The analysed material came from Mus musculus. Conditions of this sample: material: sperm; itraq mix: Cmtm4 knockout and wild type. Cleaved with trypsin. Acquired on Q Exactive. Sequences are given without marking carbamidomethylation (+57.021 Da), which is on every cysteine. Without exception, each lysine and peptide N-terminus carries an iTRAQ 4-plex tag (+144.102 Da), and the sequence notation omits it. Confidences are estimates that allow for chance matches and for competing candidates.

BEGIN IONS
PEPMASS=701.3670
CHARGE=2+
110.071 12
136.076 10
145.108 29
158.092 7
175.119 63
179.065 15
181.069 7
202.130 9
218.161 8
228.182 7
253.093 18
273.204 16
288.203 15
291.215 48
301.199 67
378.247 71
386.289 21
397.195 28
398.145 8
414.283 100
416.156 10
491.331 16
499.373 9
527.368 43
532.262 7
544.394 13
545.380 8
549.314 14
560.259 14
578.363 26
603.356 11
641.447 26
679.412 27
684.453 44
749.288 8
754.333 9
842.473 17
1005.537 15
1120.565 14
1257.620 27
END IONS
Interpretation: GVNYDMSLSK - secure
Molecular formula: C55[13C]6H100N14[15N]2O19S | Precursor error: -1.3 ppm | Bonds covered: 6 of 9 | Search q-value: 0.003 | Source protein: E1A-binding protein p400 (Ep400, Q8CHI8) | Protein positions: 1717-1726 | Residues whose order the peaks leave open: N3-M6
Peak identities: imm. Y at 136.076, intact tag at 145.108, b1 at 202.130, a2 at 273.204, y1 at 291.215, b2 at 301.199, y2 at 378.247, y3 at 491.331, y4 at 578.363